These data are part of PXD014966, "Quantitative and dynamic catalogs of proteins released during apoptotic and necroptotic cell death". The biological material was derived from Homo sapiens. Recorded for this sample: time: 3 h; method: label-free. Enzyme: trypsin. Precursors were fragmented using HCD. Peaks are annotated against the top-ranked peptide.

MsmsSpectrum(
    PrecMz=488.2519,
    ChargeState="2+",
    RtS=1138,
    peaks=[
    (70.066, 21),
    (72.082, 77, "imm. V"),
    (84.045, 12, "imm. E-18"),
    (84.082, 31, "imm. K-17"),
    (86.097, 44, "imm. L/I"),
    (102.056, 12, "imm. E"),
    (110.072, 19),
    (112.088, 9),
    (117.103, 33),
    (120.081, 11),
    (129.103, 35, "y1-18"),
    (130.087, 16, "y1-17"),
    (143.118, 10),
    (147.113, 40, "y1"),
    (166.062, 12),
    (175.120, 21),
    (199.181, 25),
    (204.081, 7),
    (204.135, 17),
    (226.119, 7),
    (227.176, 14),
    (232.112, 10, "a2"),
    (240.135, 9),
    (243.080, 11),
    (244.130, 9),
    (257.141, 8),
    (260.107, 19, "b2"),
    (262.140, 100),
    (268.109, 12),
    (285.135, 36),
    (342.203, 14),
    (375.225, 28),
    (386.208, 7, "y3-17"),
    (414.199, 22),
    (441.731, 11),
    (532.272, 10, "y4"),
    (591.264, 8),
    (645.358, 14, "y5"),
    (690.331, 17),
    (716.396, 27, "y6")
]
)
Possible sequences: {"VC(+57.02)ALEQQK": 0.99}
Mods: carbamidomethylation on C2
Calculated mass: 974.4855 Da
Precursor mass error: +3.8 ppm
Explained intensity: 42%
Cleavages seen: 4 of 7
Protein: Integrin alpha-4 (ITGA4, P13612)
Species: Homo sapiens
Precursor neutral mass: 974.489 Da
Order not shown by the fragments: V1-C2, E5-Q7